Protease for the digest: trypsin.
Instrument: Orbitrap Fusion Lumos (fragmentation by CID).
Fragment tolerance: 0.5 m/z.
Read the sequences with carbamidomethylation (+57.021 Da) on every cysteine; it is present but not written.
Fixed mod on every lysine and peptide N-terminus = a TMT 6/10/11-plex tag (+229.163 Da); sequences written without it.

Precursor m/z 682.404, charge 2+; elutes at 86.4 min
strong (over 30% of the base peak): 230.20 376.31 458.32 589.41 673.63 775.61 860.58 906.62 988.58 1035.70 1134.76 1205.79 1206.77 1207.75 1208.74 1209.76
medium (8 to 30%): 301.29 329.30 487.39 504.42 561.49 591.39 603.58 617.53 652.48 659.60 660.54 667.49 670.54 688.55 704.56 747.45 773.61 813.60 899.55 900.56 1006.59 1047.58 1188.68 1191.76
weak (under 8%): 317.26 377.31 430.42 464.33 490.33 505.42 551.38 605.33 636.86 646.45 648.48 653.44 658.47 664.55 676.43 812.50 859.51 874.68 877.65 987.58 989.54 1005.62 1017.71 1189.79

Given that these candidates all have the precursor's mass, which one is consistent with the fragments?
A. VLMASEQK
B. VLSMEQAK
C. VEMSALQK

Answer: C
Totals of matched b and y ions: 6 for A, 6 for B and 14 for C.

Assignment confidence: 99%
Peaks accounted for: a1 at 301.29, b1 at 329.30, y1 at 376.31, y1 M+1 at 377.31, a2 at 430.42, b2 at 458.32, y2-NH3 at 487.39, y2 at 504.42, y2 M+1 at 505.42, a3 at 561.49, b3 at 589.41, y3 at 617.53, a4 at 648.48, b4-H2O at 658.47, y4-H2O at 670.54, prec-H2O^2+ at 673.63, b4 at 676.43, y4 at 688.55, b5 at 747.45, y5 at 775.61, b6 at 860.58, y6 at 906.62, b7 at 988.58, b7 M+1 at 989.54, y7-H2O at 1017.71, y7 at 1035.70